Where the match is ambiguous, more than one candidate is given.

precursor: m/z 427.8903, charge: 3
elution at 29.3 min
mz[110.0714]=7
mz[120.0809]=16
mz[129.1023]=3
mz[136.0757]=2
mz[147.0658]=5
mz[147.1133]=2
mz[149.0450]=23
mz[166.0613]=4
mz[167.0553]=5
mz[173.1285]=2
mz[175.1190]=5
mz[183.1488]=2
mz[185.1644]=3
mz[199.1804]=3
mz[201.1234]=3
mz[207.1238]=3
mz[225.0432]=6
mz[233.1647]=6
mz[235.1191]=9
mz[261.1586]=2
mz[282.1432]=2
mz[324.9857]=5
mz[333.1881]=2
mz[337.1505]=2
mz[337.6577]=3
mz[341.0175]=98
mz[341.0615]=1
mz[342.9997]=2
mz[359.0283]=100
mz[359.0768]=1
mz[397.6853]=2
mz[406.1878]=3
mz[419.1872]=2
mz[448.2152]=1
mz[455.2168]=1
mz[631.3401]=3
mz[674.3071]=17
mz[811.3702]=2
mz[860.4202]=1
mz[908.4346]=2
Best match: FLLPHPEDASR (99%)
Modifications: none | Elemental formula: C58H88N16O17 | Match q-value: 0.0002 | Source protein: Cytochrome P450 26A1 (CYP26A1, F1MZS4) | Residues: 419-429 | Taxon: Bos taurus | Measured neutral mass: 1280.649 Da
Peak assignments:
imm H	110.0714
imm F	120.0809
y(1)	175.1190
a(2)	233.1647
b(2)	261.1586
y(3)	333.1881
y(6)^2+	337.6577
y(7)^2+	406.1878
y(4)	448.2152
y(6)	674.3071
y(7)	811.3702

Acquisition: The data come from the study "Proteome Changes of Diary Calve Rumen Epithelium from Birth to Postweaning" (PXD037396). Source species: Bos taurus. Proteins were proteolysed with trypsin. The instrument was Q Exactive HF, and the fragmentation method was HCD.